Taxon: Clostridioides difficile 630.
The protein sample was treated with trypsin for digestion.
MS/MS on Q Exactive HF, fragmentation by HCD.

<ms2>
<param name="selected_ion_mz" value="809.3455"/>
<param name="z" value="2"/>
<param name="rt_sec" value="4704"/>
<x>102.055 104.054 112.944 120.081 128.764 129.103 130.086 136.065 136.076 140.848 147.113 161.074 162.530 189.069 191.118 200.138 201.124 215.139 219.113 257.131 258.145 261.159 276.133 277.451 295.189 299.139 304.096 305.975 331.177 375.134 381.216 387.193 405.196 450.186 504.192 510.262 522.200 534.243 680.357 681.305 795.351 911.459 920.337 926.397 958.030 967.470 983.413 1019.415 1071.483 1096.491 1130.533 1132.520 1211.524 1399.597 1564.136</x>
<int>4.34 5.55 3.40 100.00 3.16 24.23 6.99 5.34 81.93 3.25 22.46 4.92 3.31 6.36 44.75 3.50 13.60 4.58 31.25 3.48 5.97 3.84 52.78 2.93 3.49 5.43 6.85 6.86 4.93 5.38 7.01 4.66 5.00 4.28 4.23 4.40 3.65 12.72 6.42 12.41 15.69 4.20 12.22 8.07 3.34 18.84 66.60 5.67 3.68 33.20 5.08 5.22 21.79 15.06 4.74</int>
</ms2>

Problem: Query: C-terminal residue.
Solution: K (lysine).

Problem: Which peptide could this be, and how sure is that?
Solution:
1. FAGMDLGMNFEEEK 90%

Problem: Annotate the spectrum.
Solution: immonium E 102.06; immonium M 104.05; immonium F 120.08; y1-H2O+ 129.10; y1-NH3+ 130.09; y1+ 147.11; int. GM-CO 161.07; int. GM 189.07; a2+ 191.12; b2+ 219.11; y2-H2O+ 258.15; b3+ 276.13; int. GMD 304.10; int. AGMD 375.13; y3-H2O+ 387.19; y3+ 405.20; b5-H2O+ 504.19; b5+ 522.20; y4+ 534.24; y5+ 681.31; y6+ 795.35; y7+ 926.40; y8+ 983.41; y9+ 1096.49; y10+ 1211.52; y12+ 1399.60

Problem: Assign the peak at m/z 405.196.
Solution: At m/z 405.196 the ion is y3+, which denotes the last 3 residues (EEK), charge 1+.

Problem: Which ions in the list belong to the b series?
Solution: b2, b3 and b5.